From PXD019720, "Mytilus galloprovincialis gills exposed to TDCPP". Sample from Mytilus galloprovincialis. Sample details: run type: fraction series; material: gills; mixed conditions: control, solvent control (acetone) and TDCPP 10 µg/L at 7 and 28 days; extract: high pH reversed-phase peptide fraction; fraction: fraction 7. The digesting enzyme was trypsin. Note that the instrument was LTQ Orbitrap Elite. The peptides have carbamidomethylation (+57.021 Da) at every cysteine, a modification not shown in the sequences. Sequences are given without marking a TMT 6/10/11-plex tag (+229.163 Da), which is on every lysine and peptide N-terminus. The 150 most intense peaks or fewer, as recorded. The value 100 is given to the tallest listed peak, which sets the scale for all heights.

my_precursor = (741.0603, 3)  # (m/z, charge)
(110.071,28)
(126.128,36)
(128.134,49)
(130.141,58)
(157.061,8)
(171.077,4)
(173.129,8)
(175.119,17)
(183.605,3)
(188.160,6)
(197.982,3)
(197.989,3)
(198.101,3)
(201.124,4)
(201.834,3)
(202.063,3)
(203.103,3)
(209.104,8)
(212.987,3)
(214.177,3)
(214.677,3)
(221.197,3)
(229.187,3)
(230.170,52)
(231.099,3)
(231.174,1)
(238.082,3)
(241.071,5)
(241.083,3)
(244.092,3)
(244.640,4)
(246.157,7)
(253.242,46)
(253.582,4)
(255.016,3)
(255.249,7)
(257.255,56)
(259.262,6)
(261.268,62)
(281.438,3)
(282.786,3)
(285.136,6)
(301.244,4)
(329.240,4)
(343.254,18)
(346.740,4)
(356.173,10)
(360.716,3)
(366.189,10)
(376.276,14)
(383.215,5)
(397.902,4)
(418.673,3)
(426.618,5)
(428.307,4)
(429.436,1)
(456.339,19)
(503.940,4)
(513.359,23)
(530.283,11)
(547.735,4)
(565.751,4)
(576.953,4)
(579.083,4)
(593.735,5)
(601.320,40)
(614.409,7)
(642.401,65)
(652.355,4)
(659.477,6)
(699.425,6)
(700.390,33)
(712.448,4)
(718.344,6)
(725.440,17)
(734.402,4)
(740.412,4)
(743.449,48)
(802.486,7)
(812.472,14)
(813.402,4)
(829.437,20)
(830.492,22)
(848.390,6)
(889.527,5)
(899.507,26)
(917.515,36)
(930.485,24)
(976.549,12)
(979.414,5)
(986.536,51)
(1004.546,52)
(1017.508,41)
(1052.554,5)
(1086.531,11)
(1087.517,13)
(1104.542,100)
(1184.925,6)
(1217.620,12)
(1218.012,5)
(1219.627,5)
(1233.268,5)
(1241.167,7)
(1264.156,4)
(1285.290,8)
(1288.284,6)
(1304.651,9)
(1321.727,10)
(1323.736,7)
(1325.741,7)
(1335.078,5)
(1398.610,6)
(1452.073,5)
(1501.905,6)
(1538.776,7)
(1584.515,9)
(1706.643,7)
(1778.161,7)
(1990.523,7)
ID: LLGETSSSISSTEVAFHAR, probability 99%
Modified residues: only the fixed ones | Elemental formula: C93[13C]4H158N25[15N]O33 | Share of listed intensity explained: 65% | Cleavages seen: 17 of 18 | Precursor neutral mass: 2220.159 Da | Stretches of unproven order: none
Peaks accounted for: 1104.542 = y10, 642.401 = b4, 130.141 = tag reporter, 1004.546 = b8, 230.170 = tag ion, 986.536 = b8-H2O, 128.134 = tag reporter, 743.449 = b5, 1017.508 = y9, 601.320 = y5, 126.128 = tag reporter, 917.515 = b7, 700.390 = y6, 110.071 = H immonium, 899.507 = b7-H2O, 930.485 = y8, 513.359 = b3, 829.437 = y7, 456.339 = b2, 343.254 = b1, 175.119 = y1, 725.440 = b5-H2O, 812.472 = b6-H2O, 1087.517 = y10-NH3, 976.549 = a8, 1217.620 = y11, 530.283 = y4, 1086.531 = y10-H2O, 366.189 = y3-NH3, 356.173 = int AFH, 1304.651 = y12, 173.129 = int SI-CO, 209.104 = int HA, 246.157 = y2, 614.409 = a4, 285.136 = int FH, 383.215 = y3, 201.124 = int SI, 203.103 = int ET-CO, 231.099 = int ET, 231.174 = tag ion iso1